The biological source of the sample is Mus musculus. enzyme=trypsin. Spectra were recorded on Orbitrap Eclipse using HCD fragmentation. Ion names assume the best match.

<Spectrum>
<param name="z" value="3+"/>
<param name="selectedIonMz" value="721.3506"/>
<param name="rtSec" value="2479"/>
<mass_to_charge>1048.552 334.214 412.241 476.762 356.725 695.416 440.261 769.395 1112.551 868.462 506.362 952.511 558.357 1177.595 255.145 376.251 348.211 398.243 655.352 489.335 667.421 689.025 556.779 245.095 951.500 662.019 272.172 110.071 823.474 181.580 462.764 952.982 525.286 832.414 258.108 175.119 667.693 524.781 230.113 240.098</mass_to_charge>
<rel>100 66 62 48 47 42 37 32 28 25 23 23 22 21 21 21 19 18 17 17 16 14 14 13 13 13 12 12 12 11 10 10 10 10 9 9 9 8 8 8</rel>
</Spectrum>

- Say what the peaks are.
  110.071 → imm(H)
175.119 → y1
230.113 → int(QE-CO)
240.098 → int(QE-H2O)
245.095 → int(PM(ox))
255.145 → y2-NH3
258.108 → int(QE)
272.172 → y2
348.211 → b4-H3PO4²⁺
376.251 → b1
412.241 → b5-H3PO4²⁺
440.261 → y4
476.762 → b6-H3PO4²⁺
489.335 → b2
524.781 → y10-CH4SO²⁺
525.286 → b7-H3PO4²⁺
556.779 → y10²⁺
558.357 → b3-H3PO4
655.352 → y6
695.416 → b4-H3PO4
769.395 → y7
823.474 → b5-H3PO4
868.462 → y8
951.500 → y9-CH4SO
952.511 → b6-H3PO4
1048.552 → y10-CH4SO
1112.551 → y10
1177.595 → y11-CH4SO

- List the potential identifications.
  (tmtpro)-ALS(ph)HQEPM(ox)VNSQPAPR [99%]

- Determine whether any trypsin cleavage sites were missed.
  None were missed.

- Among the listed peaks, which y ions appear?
  y1, y2, y4, y6, y7, y8 and y10.